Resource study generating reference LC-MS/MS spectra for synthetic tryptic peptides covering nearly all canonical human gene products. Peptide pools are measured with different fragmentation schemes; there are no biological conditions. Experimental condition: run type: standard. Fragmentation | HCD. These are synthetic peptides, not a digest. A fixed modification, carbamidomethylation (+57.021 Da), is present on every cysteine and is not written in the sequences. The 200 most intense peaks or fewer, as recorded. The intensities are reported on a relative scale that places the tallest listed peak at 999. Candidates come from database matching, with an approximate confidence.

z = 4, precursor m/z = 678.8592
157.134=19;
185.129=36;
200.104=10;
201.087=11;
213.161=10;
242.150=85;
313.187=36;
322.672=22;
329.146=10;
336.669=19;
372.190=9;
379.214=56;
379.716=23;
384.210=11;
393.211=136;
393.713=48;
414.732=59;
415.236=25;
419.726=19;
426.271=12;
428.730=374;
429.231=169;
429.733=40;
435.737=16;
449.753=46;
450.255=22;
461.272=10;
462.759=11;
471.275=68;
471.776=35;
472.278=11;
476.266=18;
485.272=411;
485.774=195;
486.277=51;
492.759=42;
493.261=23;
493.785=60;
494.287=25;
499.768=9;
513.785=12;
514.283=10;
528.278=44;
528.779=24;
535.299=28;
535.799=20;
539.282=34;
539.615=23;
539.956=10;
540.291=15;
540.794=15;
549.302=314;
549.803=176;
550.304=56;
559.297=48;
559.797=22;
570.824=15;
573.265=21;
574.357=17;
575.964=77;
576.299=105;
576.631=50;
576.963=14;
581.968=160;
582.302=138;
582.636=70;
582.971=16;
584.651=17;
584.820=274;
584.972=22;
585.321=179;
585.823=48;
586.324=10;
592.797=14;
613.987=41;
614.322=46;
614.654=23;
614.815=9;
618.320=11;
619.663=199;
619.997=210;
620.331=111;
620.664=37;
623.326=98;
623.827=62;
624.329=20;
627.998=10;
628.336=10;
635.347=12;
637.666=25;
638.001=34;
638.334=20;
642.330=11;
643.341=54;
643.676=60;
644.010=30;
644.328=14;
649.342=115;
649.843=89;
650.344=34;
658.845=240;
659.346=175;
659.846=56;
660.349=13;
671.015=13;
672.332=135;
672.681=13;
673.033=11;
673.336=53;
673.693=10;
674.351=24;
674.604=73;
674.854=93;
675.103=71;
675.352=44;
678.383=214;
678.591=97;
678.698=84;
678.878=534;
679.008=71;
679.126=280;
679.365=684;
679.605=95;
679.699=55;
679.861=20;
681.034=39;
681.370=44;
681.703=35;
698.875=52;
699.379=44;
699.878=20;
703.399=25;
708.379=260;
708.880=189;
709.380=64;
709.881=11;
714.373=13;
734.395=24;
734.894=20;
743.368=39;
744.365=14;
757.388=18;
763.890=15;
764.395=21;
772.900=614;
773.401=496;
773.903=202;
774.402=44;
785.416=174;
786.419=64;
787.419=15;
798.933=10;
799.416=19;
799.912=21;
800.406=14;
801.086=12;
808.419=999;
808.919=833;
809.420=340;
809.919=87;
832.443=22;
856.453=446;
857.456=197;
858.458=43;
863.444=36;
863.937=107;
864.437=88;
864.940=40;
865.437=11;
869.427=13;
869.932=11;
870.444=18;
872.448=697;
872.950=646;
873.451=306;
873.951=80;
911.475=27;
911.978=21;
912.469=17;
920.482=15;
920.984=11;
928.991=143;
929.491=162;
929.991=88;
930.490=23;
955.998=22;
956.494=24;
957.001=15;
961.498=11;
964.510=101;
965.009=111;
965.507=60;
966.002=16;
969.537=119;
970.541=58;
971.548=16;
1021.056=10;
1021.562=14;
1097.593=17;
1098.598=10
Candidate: ASREEVLALQAEVAQREEELNSLK [99%]
Mods: none
Chemical formula: C114H194N34O42
Precursor error: -0.5 ppm
Intensity explained: 79%
Bond coverage: 16 of 23
Order taken from the database: A1-E5, N21-K24
Interpreted peaks:
| m/z | ion |
|---|---|
| 157.134 | int. LA-CO |
| 185.129 | int. LA |
| 200.104 | int. QA |
| 201.087 | int. AE |
| 213.161 | int. VL |
| 242.150 | int. LQ |
| 313.187 | int. ALQ |
| 329.146 | int. QAE |
| 336.669 | b6 2+ |
| 384.210 | b7-H2O 2+ |
| 393.211 | b7 2+ |
| 393.713 | b7 2+ iso1 |
| 419.726 | b8-H2O 2+ |
| 426.271 | int. LALQ |
| 428.730 | b8 2+ |
| 429.231 | b8 2+ iso1 |
| 429.733 | b8 2+ iso2 |
| 461.272 | y4 |
| 476.266 | b9-H2O 2+ |
| 485.272 | b9 2+ |
| 485.774 | b9 2+ iso1 |
| 486.277 | b9 2+ iso2 |
| 539.282 | y14 3+ |
| 539.615 | y14 3+ iso1 |
| 540.794 | b10-NH3 2+ |
| 549.302 | b10 2+ |
| 549.803 | b10 2+ iso1 |
| 550.304 | b10 2+ iso2 |
| 559.297 | y9 2+ |
| 559.797 | y9 2+ iso1 |
| 573.265 | b5 |
| 574.357 | y5 |
| 581.968 | y15 3+ |
| 582.302 | y15 3+ iso1 |
| 582.636 | y15 3+ iso2 |
| 582.971 | y15 3+ iso3 |
| 584.651 | b16 3+ |
| 584.820 | b11 2+ |
| 585.321 | b11 2+ iso1 |
| 585.823 | b11 2+ iso2 |
| 586.324 | b11 2+ iso3 |
| 614.815 | y10-NH3 2+ |
| 619.663 | y16 3+ |
| 619.997 | y16 3+ iso1 |
| 620.331 | y16 3+ iso2 |
| 620.664 | y16 3+ iso3 |
| 623.326 | y10 2+ |
| 623.827 | y10 2+ iso1 |
| 624.329 | y10 2+ iso2 |
| 643.341 | y17 3+ |
| 643.676 | y17 3+ iso1 |
| 644.010 | y17 3+ iso2 |
| 649.342 | b12 2+ |
| 649.843 | b12 2+ iso1 |
| 650.344 | b12 2+ iso2 |
| 658.845 | y11 2+ |
| 659.346 | y11 2+ iso1 |
| 659.846 | y11 2+ iso2 |
| 660.349 | y11 2+ iso3 |
| 672.332 | b6 |
| 673.336 | b6 iso1 |
| 674.351 | p-H2O 4+ |
| 674.604 | p-NH3 4+ |
| 674.854 | p-NH3 4+ iso1 |
| 675.103 | p-NH3 4+ iso2 |
| 675.352 | p-NH3 4+ iso3 |
| 681.034 | y18 3+ |
| 681.370 | y18 3+ iso1 |
| 681.703 | y18 3+ iso2 |
| 698.875 | b13 2+ |
| 699.379 | b13 2+ iso1 |
| 699.878 | b13 2+ iso2 |
| 703.399 | y6 |
| 708.379 | y12 2+ |
| 708.880 | y12 2+ iso1 |
| 709.380 | y12 2+ iso2 |
| 709.881 | y12 2+ iso3 |
| 734.395 | b14 2+ |
| 734.894 | b14 2+ iso1 |
| 763.890 | y13-H2O 2+ |
| 764.395 | y13-H2O 2+ iso1 |
| 772.900 | y13 2+ |
| 773.401 | y13 2+ iso1 |
| 773.903 | y13 2+ iso2 |
| 774.402 | y13 2+ iso3 |
| 785.416 | b7 |
| 786.419 | b7 iso1 |
| 787.419 | b7 iso2 |
| 799.416 | y14-H2O 2+ |
| 799.912 | y14-NH3 2+ |
| 808.419 | y14 2+ |
| 808.919 | y14 2+ iso1 |
| 809.420 | y14 2+ iso2 |
| 809.919 | y14 2+ iso3 |
| 832.443 | y7 |
| 856.453 | b8 |
| 857.456 | b8 iso1 |
| 858.458 | b8 iso2 |
| 863.444 | y15-H2O 2+ |
| 863.937 | y15-NH3 2+ |
| 864.437 | y15-NH3 2+ iso1 |
| 864.940 | y15-NH3 2+ iso2 |
| 865.437 | y15-NH3 2+ iso3 |
| 872.448 | y15 2+ |
| 872.950 | y15 2+ iso1 |
| 873.451 | y15 2+ iso2 |
| 873.951 | y15 2+ iso3 |
| 920.482 | y16-NH3 2+ |
| 920.984 | y16-NH3 2+ iso1 |
| 928.991 | y16 2+ |
| 929.491 | y16 2+ iso1 |
| 929.991 | y16 2+ iso2 |
| 930.490 | y16 2+ iso3 |
| 955.998 | y17-NH3 2+ |
| 956.494 | y17-NH3 2+ iso1 |
| 957.001 | y17-NH3 2+ iso2 |
| 964.510 | y17 2+ |
| 965.009 | y17 2+ iso1 |
| 965.507 | y17 2+ iso2 |
| 966.002 | y17 2+ iso3 |
| 969.537 | b9 |
| 970.541 | b9 iso1 |
| 971.548 | b9 iso2 |
| 1021.056 | y18 2+ |
| 1021.562 | y18 2+ iso1 |
| 1097.593 | b10 |
| 1098.598 | b10 iso1 |